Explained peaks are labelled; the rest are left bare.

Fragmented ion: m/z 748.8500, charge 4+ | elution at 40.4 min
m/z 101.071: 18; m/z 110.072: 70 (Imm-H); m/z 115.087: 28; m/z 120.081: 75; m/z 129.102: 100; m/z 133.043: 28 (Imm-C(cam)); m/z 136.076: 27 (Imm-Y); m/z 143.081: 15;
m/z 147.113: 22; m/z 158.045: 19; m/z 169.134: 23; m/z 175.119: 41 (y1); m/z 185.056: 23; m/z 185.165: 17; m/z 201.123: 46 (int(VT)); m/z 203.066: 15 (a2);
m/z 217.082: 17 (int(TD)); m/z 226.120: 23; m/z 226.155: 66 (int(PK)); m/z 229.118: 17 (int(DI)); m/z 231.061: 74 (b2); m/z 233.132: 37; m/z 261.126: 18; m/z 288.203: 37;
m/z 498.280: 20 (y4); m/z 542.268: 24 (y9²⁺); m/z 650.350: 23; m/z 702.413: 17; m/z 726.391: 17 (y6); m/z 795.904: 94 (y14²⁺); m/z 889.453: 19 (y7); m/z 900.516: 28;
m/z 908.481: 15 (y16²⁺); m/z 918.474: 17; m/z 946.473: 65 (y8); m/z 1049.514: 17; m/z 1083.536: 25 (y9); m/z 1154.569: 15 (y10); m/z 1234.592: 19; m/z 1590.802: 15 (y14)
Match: N(deam)DVTDIADDGC(cam)PKPPEIAHGYVEHSVR
Match confidence: highly likely, 90%
Next best: nothing close
Chemical formula: C127H194N36O46S | Monoisotopic mass: 2991.3669 Da | Precursor error: +1.3 ppm | Organism: Homo sapiens | Precursor neutral mass: 2991.371 Da | Residues whose order the peaks leave open: N1-D2, V3-C11, P12-K13, P14-I17, V22-E23, H24-V26

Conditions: The origin of the sample is Homo sapiens. The study maps proteome changes in primary human peripheral blood mononuclear cells upon inflammatory stimulation and subsequent dexamethasone treatment. This dataset holds the secreted proteins (supernatant) of untreated control cells from three donors, each measured twice. Method used for fragmentation: HCD.